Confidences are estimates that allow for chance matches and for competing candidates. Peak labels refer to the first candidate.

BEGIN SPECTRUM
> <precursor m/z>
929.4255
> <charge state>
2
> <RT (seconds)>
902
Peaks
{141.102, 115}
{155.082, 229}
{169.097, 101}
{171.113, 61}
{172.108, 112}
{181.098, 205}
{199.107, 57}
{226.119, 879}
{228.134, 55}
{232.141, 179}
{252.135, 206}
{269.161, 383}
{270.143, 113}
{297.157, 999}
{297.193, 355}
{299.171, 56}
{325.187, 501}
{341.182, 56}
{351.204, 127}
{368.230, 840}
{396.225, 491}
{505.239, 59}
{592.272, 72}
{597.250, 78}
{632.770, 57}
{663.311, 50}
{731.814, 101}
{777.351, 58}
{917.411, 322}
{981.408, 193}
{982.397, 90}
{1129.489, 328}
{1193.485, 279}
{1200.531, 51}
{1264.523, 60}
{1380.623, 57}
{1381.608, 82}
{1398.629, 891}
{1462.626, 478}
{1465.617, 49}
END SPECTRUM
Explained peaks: 232.141 is y2, 505.239 is y5, 592.272 is y6, 663.311 is y7, 777.351 is y8, 981.408 is y10, 1193.485 is y12, 597.250 is y12^2, 1264.523 is y13, 632.770 is y13^2, 1462.626 is y15, 731.814 is y15^2, 169.097 is b2, 226.119 is b3, 297.157 is b4, 396.225 is b5, 917.411 is y10-64, 1129.489 is y12-64, 1200.531 is y13-64, 1398.629 is y15-64, 141.102 is a2, 269.161 is a4, 368.230 is a5, 155.082 is internal PG, 171.113 is internal AV, 181.098 is internal PT-18, 199.107 is internal PT, 228.134 is internal GAV, 252.135 is internal PTA-18, 270.143 is internal PTA, 325.187 is internal PGAV
Putative peptide: APGAVPTAPDGM(ox)NASGSEGR
Est. probability: 99%
Close rivals: -
Mods: oxidation on M12 | Calculated mass: 1856.8323 Da | Mass error: +2.2 ppm | Protein's organism: Nitrospira moscoviensis | Observed mass: 1856.836 Da | Termini: one end was not made by the enzyme | Stretches of unproven order: A1-P2, P6-T7, P9-D10, G11-M12, G16-E18, G19-R20

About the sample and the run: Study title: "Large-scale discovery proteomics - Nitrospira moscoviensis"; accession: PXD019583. The sample originates from Nitrospira moscoviensis. The sample: strain: M-1; genome: NZ_CP011801.1; material: cells; medium: NOB mineral salts medium with nitrite; setting: membrane bioreactor, steady state; extract: membrane protein fraction (DDM solubilised). Protease for the digest: trypsin. Recorded on Q Exactive.